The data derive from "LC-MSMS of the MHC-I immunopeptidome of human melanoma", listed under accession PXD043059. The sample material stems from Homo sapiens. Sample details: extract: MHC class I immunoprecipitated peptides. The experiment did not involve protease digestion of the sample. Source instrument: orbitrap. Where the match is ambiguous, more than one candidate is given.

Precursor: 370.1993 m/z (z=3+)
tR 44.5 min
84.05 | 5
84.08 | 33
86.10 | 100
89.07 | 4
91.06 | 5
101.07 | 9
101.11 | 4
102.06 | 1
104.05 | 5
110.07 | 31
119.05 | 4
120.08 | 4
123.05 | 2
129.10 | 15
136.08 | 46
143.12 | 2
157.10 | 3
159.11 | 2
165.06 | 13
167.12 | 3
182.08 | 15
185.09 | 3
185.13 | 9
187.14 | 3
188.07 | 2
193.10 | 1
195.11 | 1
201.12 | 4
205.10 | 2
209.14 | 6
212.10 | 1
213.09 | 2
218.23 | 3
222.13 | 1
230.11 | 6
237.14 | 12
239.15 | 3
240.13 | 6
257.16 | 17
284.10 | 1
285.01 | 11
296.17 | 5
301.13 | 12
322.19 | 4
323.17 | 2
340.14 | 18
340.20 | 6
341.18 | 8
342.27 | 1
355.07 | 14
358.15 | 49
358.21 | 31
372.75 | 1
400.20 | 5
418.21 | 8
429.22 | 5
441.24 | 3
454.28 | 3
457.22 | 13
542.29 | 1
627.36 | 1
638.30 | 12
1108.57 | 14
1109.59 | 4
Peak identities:
182.08: y1 +Y
418.21: y3 +HV
638.30: y5 +GY
257.16: b2 +KQ
358.21: b3 +T
400.20: y3-H2O
239.15: b2-H2O
240.13: b2-NH3
340.20: b3-H2O
341.18: b3-NH3
101.11: a1
209.14: int. HV-CO
212.10: int. QT-H2O
230.11: int. QT
237.14: int. HV
301.13: int. YH
358.15: int. GYH
457.22: int. GYHV
84.05: imm Q-NH3
84.08: imm K-NH3
86.10: imm L/I
101.07: imm Q
110.07: imm H
136.08: imm Y
Call: KQTLGYHVY
P(correct): 0.99
Mods: none
Molecular formula: C52H77N13O14
Theoretical neutral mass: 1107.5713 Da
Mass error: +4.3 ppm
Protein: Nardilysin (NRDC, O43847)
Residues: 955-963
Taxon: Homo sapiens
Precursor neutral mass: 1107.576 Da